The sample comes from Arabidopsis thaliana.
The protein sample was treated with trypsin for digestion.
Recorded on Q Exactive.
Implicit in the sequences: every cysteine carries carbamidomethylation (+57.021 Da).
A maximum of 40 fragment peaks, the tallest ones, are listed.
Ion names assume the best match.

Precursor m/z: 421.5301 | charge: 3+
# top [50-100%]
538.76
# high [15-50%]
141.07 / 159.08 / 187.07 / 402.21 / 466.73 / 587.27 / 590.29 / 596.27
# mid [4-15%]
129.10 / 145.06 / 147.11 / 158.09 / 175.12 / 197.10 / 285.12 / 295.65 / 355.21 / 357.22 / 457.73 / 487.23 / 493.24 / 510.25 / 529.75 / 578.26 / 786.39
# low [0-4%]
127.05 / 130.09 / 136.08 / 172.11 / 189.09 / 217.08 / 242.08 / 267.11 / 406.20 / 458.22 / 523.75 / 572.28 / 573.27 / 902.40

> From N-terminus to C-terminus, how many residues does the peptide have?
13 amino acid residues.

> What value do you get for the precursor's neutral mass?
It is 1261.568 Da, since (m/z − 1.00728) × 3 gives that value.

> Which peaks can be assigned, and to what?
int. GS-H2O 127.05
int. GS 145.06
y(1)-NH3 158.09
a(2) 159.08
y(1) 175.12
b(2) 187.07
int. SE-CO 189.09
int. SE 217.08
y(6)^2 295.65
y(8)^2 402.21
y(4) 406.20
y(9)-H2O^2 457.73
y(9)-NH3^2 458.22
y(9)^2 466.73
y(5) 493.24
y(10)^2 510.25
y(11)-H2O^2 529.75
y(11)^2 538.76
y(6)-H2O 572.28
y(6)-NH3 573.27
y(12)-H2O^2 587.27
y(6) 590.29
y(12)^2 596.27
y(8)-NH3 786.39

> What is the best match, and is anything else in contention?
{"ADGSEGRPSSSGR": "very high"}

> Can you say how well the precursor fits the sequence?
By calculation the m/z is 421.5288, which means an error of +3.0 ppm.

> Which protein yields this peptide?
Brefeldin A-inhibited guanine nucleotide-exchange protein 5 (BIG5, F4IXW2), residues 1457 to 1469; the same sequence is also encoded elsewhere (other genes: 4).